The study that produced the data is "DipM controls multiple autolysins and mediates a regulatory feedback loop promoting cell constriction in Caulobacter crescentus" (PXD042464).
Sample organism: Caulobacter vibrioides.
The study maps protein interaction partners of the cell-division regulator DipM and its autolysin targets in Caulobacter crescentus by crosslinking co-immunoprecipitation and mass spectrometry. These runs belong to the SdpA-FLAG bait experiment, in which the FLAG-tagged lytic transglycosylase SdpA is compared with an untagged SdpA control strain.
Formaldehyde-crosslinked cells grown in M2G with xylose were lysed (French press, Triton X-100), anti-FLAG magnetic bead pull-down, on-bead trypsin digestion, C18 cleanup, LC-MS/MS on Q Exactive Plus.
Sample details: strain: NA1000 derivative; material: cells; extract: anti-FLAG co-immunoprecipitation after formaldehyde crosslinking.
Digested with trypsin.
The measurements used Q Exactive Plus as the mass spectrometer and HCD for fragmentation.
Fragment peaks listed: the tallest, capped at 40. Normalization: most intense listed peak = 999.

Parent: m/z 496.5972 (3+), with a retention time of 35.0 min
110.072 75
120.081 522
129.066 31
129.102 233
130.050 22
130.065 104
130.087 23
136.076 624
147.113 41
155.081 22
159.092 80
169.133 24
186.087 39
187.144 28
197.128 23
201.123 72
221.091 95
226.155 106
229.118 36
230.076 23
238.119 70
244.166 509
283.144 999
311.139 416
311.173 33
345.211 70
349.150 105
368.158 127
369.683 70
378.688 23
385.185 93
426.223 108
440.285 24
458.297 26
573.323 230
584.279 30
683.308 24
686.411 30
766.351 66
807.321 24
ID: EAKWEGTIDLTPK
How sure: confident
Chemical formula: C67H106N16O22 | Theoretical neutral mass: 1486.7668 Da | Precursor error: +2.0 ppm | Explained intensity: 27% | Backbone bonds with an ion: 6 of 12 | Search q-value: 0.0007 | Protein's organism: Caulobacter vibrioides | Observed mass: 1486.770 Da | Stretches of unproven order: E1-T7
Assigned peaks:
* 147.113 = y1
* 244.166 = y2
* 345.211 = y3
* 458.297 = y4
* 573.323 = y5
* 686.411 = y6
* 129.102 = y1-H2O
* 130.087 = y1-NH3
* 226.155 = y2-H2O
* 440.285 = y4-H2O
* 311.173 = b3-H2O
* 683.308 = b6-H2O
* 159.092 = W immonium